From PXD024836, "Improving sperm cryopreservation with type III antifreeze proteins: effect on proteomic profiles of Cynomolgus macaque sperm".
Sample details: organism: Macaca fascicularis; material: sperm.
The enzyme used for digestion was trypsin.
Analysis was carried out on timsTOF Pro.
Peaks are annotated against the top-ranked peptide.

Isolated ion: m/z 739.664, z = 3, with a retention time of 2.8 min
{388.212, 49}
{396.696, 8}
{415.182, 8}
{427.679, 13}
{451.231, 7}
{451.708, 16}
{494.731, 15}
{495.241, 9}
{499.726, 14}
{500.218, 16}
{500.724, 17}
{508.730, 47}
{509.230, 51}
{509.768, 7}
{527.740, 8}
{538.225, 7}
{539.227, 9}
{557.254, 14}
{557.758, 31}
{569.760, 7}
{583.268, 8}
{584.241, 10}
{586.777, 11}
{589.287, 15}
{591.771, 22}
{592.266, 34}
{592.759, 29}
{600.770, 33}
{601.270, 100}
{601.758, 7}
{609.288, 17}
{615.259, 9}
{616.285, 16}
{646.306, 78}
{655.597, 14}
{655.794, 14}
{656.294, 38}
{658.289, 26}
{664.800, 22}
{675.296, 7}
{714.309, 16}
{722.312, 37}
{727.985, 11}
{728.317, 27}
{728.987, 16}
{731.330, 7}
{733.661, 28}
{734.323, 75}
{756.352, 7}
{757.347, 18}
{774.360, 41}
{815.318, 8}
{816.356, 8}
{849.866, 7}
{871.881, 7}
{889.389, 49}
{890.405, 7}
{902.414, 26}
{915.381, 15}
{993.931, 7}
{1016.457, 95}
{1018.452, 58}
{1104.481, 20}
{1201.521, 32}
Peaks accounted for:
ion	m/z
y4	388.212
y6 +NS	589.287
y7 +G	646.306
y9 +DQ	889.389
y10(2+) +Q	509.230
y11 +S	1104.481
y12 +P	1201.521
y12(2+)	601.270
y13(2+) +N	658.289
b6	616.285
b8 +GT	774.360
b9 +Q	902.414
b9(2+)	451.708
b10 +N	1016.457
b10(2+)	508.730
b11(2+) +P	557.254
b12(2+) +S	600.770
b13(2+) +Q	664.800
b14(2+) +D	722.312
b17(2+) +QGN	871.881
b18(2+) +S	915.381
y8-17	757.347
y10-17(2+)	500.724
y12-17(2+)	592.759
b7-17	656.294
b8-18	756.352
b10-18(2+)	499.726
b10-17(2+)	500.218
b12-18(2+)	591.771
b12-17(2+)	592.266
b13-18(2+)	655.794
p-18(3+)	733.661
Top candidate: GGQVHHGTQNPSQDQGNSPSGK (confidence 0.99)
Monoisotopic mass: 2215.9955 Da
Share of listed intensity explained: 69%
Bond coverage: 12 of 21
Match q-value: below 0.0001